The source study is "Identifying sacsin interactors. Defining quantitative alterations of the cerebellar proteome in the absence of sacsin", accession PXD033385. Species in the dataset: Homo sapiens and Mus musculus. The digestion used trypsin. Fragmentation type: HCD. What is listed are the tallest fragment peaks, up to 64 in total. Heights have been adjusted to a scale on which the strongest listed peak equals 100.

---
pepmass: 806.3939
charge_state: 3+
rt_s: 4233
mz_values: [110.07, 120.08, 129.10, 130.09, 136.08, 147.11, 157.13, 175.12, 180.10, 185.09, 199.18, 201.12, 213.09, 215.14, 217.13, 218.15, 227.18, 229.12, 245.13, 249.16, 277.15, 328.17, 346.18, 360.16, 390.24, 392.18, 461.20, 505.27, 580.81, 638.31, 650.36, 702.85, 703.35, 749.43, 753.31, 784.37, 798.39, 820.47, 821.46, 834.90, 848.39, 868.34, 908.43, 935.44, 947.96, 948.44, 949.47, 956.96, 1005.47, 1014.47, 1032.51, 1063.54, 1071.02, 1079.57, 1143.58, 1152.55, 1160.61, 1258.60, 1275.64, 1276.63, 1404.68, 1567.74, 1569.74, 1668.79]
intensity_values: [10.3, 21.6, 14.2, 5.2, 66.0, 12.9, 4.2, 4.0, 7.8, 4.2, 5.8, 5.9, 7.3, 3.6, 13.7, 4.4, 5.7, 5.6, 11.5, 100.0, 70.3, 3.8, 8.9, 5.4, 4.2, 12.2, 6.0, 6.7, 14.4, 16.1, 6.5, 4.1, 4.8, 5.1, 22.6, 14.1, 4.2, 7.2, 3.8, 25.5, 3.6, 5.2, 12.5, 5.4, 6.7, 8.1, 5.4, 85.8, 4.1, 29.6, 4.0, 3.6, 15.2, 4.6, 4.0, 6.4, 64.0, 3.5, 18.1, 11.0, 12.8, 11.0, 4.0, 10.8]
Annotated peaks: 120.08: imm(F), 129.10: y1-H2O, 130.09: y1-NH3, 136.08: imm(Y), 147.11: y1, 185.09: DP-CO internal, 201.12: y2-NH3, 213.09: DP internal, 217.13: PF-CO internal, 218.15: y2, 229.12: ID internal, 245.13: PF internal, 249.16: a2, 277.15: b2, 328.17: PFT-H2O internal, 346.18: PFT internal, 360.16: DPF internal, 390.24: b3, 392.18: YID internal, 461.20: DPFT internal, 505.27: b4, 580.81: y10++, 650.36: y5, 702.85: y12++, 703.35: y12++ 13C, 749.43: y6, 753.31: PFTYED internal, 784.37: y13++, 820.47: y7, 834.90: y14++, 908.43: y15++, 947.96: y16-H2O++, 948.44: y16-NH3++, 956.96: y16++, 1005.47: y17-H2O++, 1014.47: y17++, 1071.02: y18++, 1143.58: y10-NH3, 1152.55: y19++, 1160.61: y10, 1258.60: y11-NH3, 1275.64: y11, 1404.68: y12, 1567.74: y13, 1668.79: y14
Suggested sequence: IYIDPFTYEDPNEAVREFAK, probability 0.99
Formula: C112H161N25O35; Error: +0.5 ppm; Bond coverage: 15 of 19; Stretches of unproven order: P11-E13, R16-F18